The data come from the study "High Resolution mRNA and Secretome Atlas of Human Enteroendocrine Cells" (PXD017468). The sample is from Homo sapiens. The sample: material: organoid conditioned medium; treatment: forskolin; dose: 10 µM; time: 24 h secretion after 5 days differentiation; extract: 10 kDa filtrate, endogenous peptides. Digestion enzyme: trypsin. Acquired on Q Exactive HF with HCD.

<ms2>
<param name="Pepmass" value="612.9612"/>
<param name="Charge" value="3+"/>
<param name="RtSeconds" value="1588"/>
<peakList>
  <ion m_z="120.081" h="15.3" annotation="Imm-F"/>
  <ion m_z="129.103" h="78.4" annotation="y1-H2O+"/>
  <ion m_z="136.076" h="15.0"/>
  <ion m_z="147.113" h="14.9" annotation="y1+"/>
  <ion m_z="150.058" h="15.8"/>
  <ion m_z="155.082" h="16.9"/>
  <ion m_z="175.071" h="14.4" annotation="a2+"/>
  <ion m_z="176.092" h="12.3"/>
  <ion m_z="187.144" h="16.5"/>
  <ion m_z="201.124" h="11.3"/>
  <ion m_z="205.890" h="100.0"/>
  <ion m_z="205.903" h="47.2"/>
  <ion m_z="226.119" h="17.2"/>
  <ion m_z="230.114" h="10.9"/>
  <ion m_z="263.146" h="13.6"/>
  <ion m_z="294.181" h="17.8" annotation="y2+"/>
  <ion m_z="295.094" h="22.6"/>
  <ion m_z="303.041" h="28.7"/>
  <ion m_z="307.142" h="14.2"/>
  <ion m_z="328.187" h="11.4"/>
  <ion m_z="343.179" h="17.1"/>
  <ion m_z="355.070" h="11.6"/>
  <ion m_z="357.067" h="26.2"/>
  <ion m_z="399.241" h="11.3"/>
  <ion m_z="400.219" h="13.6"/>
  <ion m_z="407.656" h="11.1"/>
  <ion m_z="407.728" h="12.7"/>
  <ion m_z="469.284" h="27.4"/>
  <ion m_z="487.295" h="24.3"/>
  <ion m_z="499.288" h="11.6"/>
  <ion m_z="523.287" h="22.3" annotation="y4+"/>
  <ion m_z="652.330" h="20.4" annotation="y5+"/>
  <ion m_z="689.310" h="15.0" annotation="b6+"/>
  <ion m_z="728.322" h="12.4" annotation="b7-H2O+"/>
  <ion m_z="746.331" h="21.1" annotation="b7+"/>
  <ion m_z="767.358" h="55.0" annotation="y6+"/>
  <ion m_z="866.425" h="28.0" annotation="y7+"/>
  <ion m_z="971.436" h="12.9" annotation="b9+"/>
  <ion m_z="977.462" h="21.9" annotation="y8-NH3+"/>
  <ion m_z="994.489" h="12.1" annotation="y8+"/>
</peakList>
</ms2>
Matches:
* DSKTEQGPQVDETQFK [0.99]
Calculated mass: 1835.8537 Da
Matched intensity: 41%
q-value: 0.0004
From protein: Aldehyde dehydrogenase, mitochondrial (ALDH2, P05091)
Residues: 353-368
Taxon: Homo sapiens
Neutral mass: 1835.862 Da
Specificity: one end was not made by the enzyme